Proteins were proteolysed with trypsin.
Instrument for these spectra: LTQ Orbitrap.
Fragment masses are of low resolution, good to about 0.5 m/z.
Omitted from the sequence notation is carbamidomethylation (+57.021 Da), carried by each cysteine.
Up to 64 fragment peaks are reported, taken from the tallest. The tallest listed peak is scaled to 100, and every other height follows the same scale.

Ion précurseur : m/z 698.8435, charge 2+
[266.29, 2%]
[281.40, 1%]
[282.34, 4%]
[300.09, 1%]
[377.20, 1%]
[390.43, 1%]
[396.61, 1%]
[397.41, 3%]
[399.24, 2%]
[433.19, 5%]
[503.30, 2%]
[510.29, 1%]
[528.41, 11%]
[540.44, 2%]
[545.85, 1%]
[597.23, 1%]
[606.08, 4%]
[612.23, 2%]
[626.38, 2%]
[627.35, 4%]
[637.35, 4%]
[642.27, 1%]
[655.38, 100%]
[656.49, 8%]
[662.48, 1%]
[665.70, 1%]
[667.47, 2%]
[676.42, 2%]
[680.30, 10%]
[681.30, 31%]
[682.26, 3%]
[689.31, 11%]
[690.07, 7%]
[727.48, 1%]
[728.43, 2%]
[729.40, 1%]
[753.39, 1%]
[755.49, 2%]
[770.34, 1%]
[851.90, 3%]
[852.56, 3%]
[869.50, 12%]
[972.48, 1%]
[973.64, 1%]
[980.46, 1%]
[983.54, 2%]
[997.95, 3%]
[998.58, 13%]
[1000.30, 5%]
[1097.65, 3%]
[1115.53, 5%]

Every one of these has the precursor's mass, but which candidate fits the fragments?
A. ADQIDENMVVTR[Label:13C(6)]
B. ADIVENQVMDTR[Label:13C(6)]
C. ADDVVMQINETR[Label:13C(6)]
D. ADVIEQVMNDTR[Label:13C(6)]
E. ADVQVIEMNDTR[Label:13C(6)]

B, sequence ADIVENQVMDTR[Label:13C(6)]. Matched b and y ions stand at 3 for A, 15 for B, 3 for C, 12 for D and 9 for E.

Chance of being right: 99%
Fragment assignments: 397.41 is y3, 399.24 is b4, 528.41 is y4 or b5, 606.08 is y10^2+, 627.35 is y5, 755.49 is y6, 869.50 is y7 or b8, 983.54 is b9-NH3, 998.58 is y8, 1115.53 is b10